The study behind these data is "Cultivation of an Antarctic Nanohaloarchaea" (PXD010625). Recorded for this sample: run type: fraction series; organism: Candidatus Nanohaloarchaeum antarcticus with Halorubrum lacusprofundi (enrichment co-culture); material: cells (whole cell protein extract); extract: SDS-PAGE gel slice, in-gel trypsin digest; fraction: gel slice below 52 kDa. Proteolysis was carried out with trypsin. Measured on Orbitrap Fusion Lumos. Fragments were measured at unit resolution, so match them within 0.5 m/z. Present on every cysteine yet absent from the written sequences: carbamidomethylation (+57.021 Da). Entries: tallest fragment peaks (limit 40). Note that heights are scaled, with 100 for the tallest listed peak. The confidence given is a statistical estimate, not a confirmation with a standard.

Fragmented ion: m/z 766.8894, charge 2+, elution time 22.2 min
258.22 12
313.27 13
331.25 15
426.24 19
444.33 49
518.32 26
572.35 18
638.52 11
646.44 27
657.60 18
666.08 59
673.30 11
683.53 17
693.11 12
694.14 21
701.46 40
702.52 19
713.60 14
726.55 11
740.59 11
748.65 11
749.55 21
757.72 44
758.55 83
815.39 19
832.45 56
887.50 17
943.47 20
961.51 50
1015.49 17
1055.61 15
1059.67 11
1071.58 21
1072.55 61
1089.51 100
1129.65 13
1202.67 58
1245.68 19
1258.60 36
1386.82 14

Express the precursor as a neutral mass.
Multiplying (m/z − 1.00728) by 2 gives a neutral mass of 1531.764 Da.

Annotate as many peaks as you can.
mz,ion
518.32,y4
646.44,y5 +K
832.45,y6 +W
961.51,y7 +E
1089.51,y8 +Q
1202.67,y9 +I
666.08,y10(2+) +K
331.25,b3 +SDK
444.33,b4 +I
572.35,b5 +Q
701.46,b6 +E
887.50,b7 +W
1015.49,b8 +K
1129.65,b9 +N
1258.60,b10 +E
1386.82,b11 +Q
694.14,b11(2+)
258.22,y2-NH3
815.39,y6-NH3
943.47,y7-H2O
1071.58,y8-H2O
1072.55,y8-NH3
313.27,b3-H2O
426.24,b4-H2O
757.72,precursor-H2O(2+)
702.52,b6 13C

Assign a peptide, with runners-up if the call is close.
- SDKIQEWKNEQK	0.99

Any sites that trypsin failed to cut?
Yes, 2; the enzyme did not cut after K3 and K8.